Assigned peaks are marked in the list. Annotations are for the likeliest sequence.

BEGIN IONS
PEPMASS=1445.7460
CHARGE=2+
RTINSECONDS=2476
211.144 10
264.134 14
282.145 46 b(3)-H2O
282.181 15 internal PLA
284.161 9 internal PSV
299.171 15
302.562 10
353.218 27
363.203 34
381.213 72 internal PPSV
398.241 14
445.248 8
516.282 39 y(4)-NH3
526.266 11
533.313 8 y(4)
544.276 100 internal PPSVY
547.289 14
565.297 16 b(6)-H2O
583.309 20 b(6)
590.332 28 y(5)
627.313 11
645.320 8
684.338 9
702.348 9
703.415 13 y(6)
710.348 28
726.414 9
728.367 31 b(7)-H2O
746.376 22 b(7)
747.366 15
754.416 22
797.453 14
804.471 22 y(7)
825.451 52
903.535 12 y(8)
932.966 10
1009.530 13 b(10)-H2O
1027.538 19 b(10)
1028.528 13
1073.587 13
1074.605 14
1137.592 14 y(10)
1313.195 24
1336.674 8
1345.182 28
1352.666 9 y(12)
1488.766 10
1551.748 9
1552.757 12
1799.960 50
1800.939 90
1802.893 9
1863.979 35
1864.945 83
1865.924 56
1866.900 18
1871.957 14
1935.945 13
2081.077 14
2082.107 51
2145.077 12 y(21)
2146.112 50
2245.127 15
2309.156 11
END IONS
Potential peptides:
1) TTPPSVYPLAPGSAAQTNSM[Oxidation]VTLGC[Propionamide]LVK, 0.35
Measured neutral mass: 2889.477 Da

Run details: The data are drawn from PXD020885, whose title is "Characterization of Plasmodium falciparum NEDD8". The sample was prepared from Saccharomyces cerevisiae. Sample conditions: strain: BY4741; material: anti-HA immunoprecipitate of cell lysate; genotype: wild type; treatment: anti-HA immunoprecipitation; medium: YPD; extract: in-gel tryptic digest. Digestion enzyme: trypsin. Mass spectrometer Q Exactive HF, fragmentation HCD.